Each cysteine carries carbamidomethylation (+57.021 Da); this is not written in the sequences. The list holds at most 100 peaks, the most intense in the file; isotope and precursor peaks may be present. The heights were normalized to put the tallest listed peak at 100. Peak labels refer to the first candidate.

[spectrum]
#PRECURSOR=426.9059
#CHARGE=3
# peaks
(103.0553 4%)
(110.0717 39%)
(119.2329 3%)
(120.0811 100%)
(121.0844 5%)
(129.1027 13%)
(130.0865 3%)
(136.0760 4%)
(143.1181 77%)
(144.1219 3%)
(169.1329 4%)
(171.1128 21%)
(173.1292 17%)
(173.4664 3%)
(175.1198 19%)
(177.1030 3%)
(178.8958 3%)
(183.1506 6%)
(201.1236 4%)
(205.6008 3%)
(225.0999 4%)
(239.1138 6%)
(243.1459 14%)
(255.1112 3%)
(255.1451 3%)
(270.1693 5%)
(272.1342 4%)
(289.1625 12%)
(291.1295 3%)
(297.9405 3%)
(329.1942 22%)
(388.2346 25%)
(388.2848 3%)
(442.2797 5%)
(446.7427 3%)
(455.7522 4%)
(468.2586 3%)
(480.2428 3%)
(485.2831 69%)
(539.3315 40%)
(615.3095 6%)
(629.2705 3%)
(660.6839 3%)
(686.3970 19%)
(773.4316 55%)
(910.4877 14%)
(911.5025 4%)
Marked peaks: 120.0811: imm(F), 143.1181: a2+, 773.4316: y7+, 539.3315: y5+, 110.0717: imm(H), 329.1942: y3+, 171.1128: b2+, 686.3970: y6+, 175.1198: y1+, 910.4877: y8+, 239.1138: TH internal, 442.2797: y4+, 121.0844: imm(F) 13C, 270.1693: y5++, 455.7522: y8++, 225.0999: HS internal, 144.1219: a2+ 13C, 446.7427: y8-H2O++, 255.1451: y2-NH3+
Leading candidate: AVPTHSFPLGPR
Estimated confidence: fairly high
Modified residues: none
Elemental formula: C59H91N17O15
Calculated monoisotopic mass: 1277.6881 Da
Precursor error: +6.1 ppm
Cleavages seen: 8 of 11
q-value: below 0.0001
Order taken from the database: A1-V2, P3-T4, G10-P11

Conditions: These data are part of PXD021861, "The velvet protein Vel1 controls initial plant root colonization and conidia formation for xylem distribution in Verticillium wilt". Sampled organism(s): Verticillium dahliae JR2. Recorded for this sample: strain: JR2; material: mycelium; medium: potato dextrose medium; time: 72 h growth; extract: GFP-Trap affinity pull-down. The proteins underwent trypsin digestion. The instrument used was Q Exactive HF. Processing: isotope clusters collapsed and converted to charge 1; other peaks left as measured.